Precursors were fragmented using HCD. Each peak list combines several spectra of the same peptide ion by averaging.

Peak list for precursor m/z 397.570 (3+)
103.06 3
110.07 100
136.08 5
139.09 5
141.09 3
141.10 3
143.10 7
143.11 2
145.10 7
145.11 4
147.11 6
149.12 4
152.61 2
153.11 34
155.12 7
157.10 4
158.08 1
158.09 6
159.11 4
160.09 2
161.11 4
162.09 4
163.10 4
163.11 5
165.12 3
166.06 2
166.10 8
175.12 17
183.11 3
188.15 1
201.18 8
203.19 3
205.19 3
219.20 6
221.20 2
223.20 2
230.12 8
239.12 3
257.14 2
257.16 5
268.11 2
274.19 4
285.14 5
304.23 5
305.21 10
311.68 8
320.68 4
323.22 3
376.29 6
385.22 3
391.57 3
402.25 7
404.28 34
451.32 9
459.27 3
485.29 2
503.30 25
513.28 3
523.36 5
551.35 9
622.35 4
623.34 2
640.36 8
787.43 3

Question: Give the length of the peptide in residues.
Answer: Number of residues: 7.

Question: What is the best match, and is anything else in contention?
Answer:
1. (itraq8)-VFHTQVR, probability 0.99

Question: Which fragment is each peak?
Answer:
- 175.12: y1 +R
- 274.19: y2 +V
- 402.25: y3 +Q
- 503.30: y4 +T
- 640.36: y5 +H
- 320.68: y5^2+
- 787.43: y6 +F
- 404.28: b1 +(itraq8)-V
- 551.35: b2 +F
- 459.27: b5^2+ +HTQ
- 158.09: y1-NH3
- 257.16: y2-NH3
- 385.22: y3-NH3
- 485.29: y4-H2O
- 622.35: y5-H2O
- 311.68: y5-H2O^2+
- 376.29: a1
- 523.36: a2
- 391.57: precursor-H2O^3+
- 230.12: internal TQ
- 239.12: internal HT
- 257.14: internal FH-CO
- 285.14: internal FH
- 110.07: imm. H
- 305.21: tag ion
- 623.34: y5-H2O 13C

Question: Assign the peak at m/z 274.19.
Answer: The peak at m/z 274.19 comes from y2, that is, the last 2 residues (VR), charge 1+.

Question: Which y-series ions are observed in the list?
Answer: y1, y2, y3, y4, y5 and y6.